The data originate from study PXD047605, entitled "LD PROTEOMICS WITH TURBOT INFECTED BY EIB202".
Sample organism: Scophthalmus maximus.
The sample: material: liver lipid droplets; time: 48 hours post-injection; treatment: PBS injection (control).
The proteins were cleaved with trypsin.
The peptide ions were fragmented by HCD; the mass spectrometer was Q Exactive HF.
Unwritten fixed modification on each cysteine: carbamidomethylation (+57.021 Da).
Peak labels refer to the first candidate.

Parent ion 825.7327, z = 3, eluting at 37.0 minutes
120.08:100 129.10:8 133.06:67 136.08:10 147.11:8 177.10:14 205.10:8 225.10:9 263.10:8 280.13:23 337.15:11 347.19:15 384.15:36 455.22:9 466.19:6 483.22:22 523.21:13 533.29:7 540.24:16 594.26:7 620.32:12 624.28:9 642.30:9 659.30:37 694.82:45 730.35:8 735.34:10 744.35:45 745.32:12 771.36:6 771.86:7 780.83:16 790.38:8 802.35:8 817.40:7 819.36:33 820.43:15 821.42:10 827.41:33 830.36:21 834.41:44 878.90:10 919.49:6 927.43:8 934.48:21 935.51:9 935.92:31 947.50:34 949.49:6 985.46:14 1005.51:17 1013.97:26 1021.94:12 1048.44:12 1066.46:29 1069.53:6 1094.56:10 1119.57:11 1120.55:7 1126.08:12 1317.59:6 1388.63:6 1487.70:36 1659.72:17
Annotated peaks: imm(F) 120.08, y1-H2O 129.10, y1 147.11, y3 347.19, y5 533.29, y6 620.32, b7 735.34, b14 2+ 771.36, b14 2+ isotope 771.86, b8-NH3 817.40, b15-H2O 2+ 819.36, y8 820.43, b8 834.41, y9 934.48, b9 947.50, y10 1005.51, b10 1094.56, y11 1119.57
Assignment: RTM[+15.9949]ATGTVIFDM[+15.9949]NANSLSSVAEK
Estimated probability: 0.99
Mods: oxidation on M3 and oxidation on M12; Molecular formula: C102H171N29O38S2; Monoisotopic mass: 2474.1781 Da; Mass error: -0.7 ppm; Matched intensity: 32%; Cleavages seen: 12 of 22; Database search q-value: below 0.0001; Precursor neutral mass: 2474.176 Da